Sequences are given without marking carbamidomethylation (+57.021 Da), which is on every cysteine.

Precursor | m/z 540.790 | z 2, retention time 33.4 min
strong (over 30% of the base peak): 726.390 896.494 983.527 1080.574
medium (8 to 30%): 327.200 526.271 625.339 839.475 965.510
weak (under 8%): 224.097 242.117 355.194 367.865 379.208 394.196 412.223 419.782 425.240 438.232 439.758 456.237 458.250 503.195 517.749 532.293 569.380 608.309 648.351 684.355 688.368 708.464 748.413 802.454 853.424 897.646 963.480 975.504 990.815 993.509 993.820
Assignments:
- y3 +FGR, 379.208
- y4 +F, 526.271
- y5 +V, 625.339
- y6 +T, 726.390
- y7 +L, 839.475
- y8 +G, 896.494
- y9 +S, 983.527
- b3 +PSG, 242.117
- b4 +L, 355.194
- b5 +T, 456.237
- y5-NH3, 608.309
- y9-H2O, 965.510
- b5-H2O, 438.232
- a4, 327.200
- precursor, 1080.574
Proposed peptides:
* PSGLTVFFGR | 0.99
Mods: none; Calculated mass: 1079.5764 Da; Share of listed intensity explained: 89%; Backbone bonds with an ion: 7 of 9; From protein: Serine aminopeptidase S33 domain-containing protein (PDIGIT_LOCUS10074, A0A9W4UI44); Residues: 43-52; Protein's organism: Periconia digitata; Order not shown by the fragments: F8-R10

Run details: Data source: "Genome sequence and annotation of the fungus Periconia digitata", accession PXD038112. The sample comes from Periconia digitata. Recorded for this sample: strain: Y3 (CNCM I-4278); material: mycelium. The digesting enzyme was trypsin. MS used: timsTOF Pro.